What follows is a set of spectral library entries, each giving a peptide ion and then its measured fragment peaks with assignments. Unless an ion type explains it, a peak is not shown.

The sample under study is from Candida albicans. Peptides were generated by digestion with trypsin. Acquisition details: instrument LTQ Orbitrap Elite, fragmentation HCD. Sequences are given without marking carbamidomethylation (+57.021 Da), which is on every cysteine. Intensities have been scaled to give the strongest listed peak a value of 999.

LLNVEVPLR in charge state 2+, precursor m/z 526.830
102.056 ... 59 [imm(E)]
158.093 ... 51 [y1-NH3]
175.120 ... 320 [y1]
183.150 ... 51 [internal-PL-CO]
186.125 ... 294 [internal-NV-CO]
197.129 ... 52 [internal-VP]
199.182 ... 906 [a2]
201.124 ... 127 [internal-VE-CO]
211.145 ... 49 [internal-PL]
214.120 ... 124 [internal-NV]
227.177 ... 389 [b2]
228.136 ... 119 [internal-LN]
229.119 ... 106 [internal-VE]
341.221 ... 233 [b3]
343.162 ... 110 [internal-NVE]
368.231 ... 239 [y3-NH3]
385.258 ... 319 [y3]
484.328 ... 421 [y4]
595.356 ... 72 [y5-H2O]
613.371 ... 597 [y5]
712.440 ... 344 [y6]
809.453 ... 164 [y7-NH3]
826.483 ... 999 [y7]
922.535 ... 52 [y8-NH3]
939.566 ... 85 [y8]
Est. probability: 99%